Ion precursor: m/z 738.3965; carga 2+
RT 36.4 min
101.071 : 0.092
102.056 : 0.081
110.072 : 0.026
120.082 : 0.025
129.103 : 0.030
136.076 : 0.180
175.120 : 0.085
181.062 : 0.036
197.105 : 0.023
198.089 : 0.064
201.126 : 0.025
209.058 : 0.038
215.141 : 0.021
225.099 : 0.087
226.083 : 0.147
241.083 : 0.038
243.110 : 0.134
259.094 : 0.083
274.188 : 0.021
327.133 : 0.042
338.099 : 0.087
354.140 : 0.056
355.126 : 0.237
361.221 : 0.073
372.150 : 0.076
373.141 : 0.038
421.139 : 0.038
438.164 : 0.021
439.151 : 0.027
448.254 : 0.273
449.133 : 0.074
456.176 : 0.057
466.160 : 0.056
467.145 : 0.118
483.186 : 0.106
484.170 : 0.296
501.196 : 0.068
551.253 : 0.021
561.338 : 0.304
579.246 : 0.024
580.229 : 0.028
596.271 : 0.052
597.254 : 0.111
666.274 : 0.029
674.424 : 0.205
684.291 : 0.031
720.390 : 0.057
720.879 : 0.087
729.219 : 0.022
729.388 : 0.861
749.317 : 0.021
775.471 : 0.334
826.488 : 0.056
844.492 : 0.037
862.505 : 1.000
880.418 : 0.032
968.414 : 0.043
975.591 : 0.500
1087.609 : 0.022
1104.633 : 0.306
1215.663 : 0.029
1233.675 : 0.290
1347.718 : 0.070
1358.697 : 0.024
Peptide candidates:
- QNEELSTLLSSVR (prob. 0.99)
Modified residues: none; Chemical formula: C61H106N18O24; Matched intensity: 81%; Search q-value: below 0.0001; Protein: Heat resistance protein YfdX1 (C3Y92_06055, A0A4P6HIE6); Protein positions: 240-252
Annotated peaks: 101.071: a(1); 102.056: immonium E; 175.120: y(1); 201.126: internal LS; 215.141: internal TL; 225.099: b(2)-H2O; 226.083: b(2)-NH3; 241.083: internal EE-H2O; 243.110: b(2); 259.094: internal EE; 274.188: y(2); 354.140: b(3)-H2O; 355.126: b(3)-NH3; 361.221: y(3); 372.150: b(3); 448.254: y(4); 483.186: b(4)-H2O; 484.170: b(4)-NH3; 501.196: b(4); 561.338: y(5); 596.271: b(5)-H2O; 597.254: b(5)-NH3; 674.424: y(6); 684.291: b(6)-NH3; 729.388: parent-H2O++; 775.471: y(7); 844.492: y(8)-H2O; 862.505: y(8); 975.591: y(9); 1087.609: y(10)-NH3; 1104.633: y(10); 1215.663: y(11)-H2O; 1233.675: y(11); 1347.718: y(12)

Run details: Digestion of the proteins employed trypsin. Tandem mass spectra were obtained on Orbitrap Exploris 480 by means of HCD fragmentation.